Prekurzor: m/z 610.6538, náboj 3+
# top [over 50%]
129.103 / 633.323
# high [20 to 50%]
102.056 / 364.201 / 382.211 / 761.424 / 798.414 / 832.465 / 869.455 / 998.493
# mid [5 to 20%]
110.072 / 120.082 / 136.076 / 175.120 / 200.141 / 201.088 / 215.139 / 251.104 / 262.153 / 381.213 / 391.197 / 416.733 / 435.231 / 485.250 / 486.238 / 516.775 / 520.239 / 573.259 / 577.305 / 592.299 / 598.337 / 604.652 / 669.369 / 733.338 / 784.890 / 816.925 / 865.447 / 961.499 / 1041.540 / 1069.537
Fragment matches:
175.120 → y1 +R
262.153 → y2 +S
391.197 → y3 +E
520.239 → y4 +E
633.323 → y5 +L
761.424 → y6 +K
381.213 → y6^2+
832.465 → y7 +A
416.733 → y7^2+
961.499 → y8 +E
516.775 → y9^2+ +A
485.250 → b4
598.337 → b5 +L
669.369 → b6 +A
798.414 → b7 +E
869.455 → b8 +A
435.231 → b8^2+
998.493 → b9 +E
1069.537 → b10 +A
1041.540 → a10
604.652 → p-18^3+
200.141 → int. AK
201.088 → int. AE
102.056 → Imm-E
ID: ARQELAEAEAKLEESR
Confidence in the match: 0.99
Modifications: none
Formula: C75H128N24O29
Measured neutral mass: 1828.940 Da

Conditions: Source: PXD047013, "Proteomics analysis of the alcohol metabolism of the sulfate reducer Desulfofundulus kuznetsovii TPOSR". Sample: Desulfofundulus sp. TPOSR. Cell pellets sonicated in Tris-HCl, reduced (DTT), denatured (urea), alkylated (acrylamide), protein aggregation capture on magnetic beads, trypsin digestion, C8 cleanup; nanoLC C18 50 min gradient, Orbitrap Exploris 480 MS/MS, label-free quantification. Proteins were digested with trypsin. Instrument: Orbitrap Exploris 480; fragmentation: HCD.